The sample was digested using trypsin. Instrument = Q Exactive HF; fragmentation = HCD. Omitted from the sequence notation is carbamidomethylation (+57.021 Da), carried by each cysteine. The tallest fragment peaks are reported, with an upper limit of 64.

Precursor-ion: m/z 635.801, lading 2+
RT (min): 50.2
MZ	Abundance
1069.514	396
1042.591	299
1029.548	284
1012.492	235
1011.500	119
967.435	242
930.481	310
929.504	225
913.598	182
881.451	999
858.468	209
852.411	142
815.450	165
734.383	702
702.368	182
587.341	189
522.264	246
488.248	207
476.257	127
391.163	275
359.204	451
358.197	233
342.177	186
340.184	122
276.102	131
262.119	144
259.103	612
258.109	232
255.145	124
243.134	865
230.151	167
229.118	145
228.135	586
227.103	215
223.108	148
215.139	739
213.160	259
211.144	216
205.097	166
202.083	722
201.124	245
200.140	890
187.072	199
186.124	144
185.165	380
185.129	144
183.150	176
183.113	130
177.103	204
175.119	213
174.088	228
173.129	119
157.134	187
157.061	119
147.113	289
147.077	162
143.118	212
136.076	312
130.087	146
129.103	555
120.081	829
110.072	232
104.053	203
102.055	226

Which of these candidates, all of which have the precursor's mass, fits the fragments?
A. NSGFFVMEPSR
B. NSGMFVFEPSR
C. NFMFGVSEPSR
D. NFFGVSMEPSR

Final answer: B, NSGMFVFEPSR.

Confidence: 99%
Peak annotations:
mz,ion
881.451,y7
120.081,immonium F
202.083,b2
734.383,y6
259.103,b3
359.204,y3
1069.514,y9
1012.492,y8
174.088,a2
102.055,immonium E
175.119,y1
488.248,y4
104.053,immonium M
342.177,y3-NH3
276.102,int(SGM)